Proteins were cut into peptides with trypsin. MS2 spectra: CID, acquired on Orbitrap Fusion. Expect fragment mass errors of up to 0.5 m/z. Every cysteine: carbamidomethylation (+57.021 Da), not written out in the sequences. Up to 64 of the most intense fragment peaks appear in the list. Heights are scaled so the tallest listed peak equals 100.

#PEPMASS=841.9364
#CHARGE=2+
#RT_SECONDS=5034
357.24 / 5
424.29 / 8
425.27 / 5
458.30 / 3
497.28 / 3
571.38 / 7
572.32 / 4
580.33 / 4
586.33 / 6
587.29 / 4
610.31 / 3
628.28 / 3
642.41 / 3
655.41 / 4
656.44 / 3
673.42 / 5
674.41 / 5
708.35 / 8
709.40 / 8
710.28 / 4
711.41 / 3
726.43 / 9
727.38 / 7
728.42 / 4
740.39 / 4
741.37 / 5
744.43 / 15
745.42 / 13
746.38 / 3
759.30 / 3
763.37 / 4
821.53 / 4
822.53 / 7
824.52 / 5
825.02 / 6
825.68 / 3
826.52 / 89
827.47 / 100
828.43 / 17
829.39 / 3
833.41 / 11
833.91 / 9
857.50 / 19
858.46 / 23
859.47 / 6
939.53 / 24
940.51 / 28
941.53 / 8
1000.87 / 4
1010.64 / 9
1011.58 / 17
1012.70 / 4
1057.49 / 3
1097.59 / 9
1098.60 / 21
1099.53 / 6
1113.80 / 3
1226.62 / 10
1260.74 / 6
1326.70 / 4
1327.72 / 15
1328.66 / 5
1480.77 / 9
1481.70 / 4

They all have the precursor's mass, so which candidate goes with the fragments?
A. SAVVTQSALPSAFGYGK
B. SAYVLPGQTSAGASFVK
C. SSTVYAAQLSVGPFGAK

Answer: A
Tally of matched b and y ions: 15 for A, 1 for B and 0 for C.

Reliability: near certain
Interpreted peaks: b4 (357.24), y4 (424.29), b5 (458.30), y5 (571.38), b6 (586.33), y6 (642.41), b7-18 (655.41), b7 (673.42), b8-18 (726.43), b8 (744.43), y8 (826.52), b9 (857.50), y9 (939.53), y10 (1010.64), y11 (1097.59), y13 (1326.70)